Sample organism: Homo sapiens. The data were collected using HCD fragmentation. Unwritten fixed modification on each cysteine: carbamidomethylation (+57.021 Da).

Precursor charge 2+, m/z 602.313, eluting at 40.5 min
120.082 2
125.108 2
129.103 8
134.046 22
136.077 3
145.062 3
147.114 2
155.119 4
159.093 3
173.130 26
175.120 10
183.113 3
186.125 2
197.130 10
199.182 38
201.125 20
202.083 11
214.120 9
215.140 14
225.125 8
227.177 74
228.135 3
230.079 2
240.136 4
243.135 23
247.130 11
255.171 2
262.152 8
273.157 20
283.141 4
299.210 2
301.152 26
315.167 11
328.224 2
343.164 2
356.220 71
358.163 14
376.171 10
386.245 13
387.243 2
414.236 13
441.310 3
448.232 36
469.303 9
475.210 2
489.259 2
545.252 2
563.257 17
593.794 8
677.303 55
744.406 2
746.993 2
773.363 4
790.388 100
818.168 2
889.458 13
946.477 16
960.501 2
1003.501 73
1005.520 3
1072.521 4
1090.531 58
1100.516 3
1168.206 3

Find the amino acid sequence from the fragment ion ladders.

The neutral mass calculated from the precursor m/z 602.313 and charge 2+ is 1202.611 Da.

The y series goes from the C-terminus, and its starting value is water plus a proton (19.018):
y1 175.120: +156.102 = R
y2 262.152: +87.032 = S
y3 448.232: +186.080 = W
y4 563.257: +115.025 = D
y5 677.303: +114.046 = N
y6 790.388: +113.085 = L/I
y7 889.458: +99.070 = V
y8 946.477: +57.019 = G
y9 1003.501: +57.024 = G
y10 1090.531: +87.030 = S
Subtracting the last y ion from MH+: 113.09 = L/I

b ions, from the N-terminus, starting at a proton (1.007):
b2 201.125: +200.118 = tentatively L/I + S, or T + V, order unknown
b? 315.167: +114.042 = maybe N, or G + G
b? 414.236: +99.069 = V

Match = LSGGVLNDWSR, mass (calc.) = 1202.604 Da. The ladders do not distinguish L from I.

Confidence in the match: firm
Peaks accounted for:
175.12 → y1
262.15 → y2
448.23 → y3
563.26 → y4
677.30 → y5
790.39 → y6
889.46 → y7
946.48 → y8
1003.50 → y9
1090.53 → y10
201.13 → b2
315.17 → b4
414.24 → b5
545.25 → y4-H2O
773.36 → y6-NH3
1072.52 → y10-H2O
183.11 → b2-H2O
240.14 → b3-H2O
173.13 → a2
386.25 → a5
593.79 → p-NH3 2+
145.06 → SG internal
202.08 → SGG internal
214.12 → GGV internal
228.14 → LN internal
230.08 → ND internal
301.15 → SGGV internal
343.16 → LND internal
159.09 → immonium W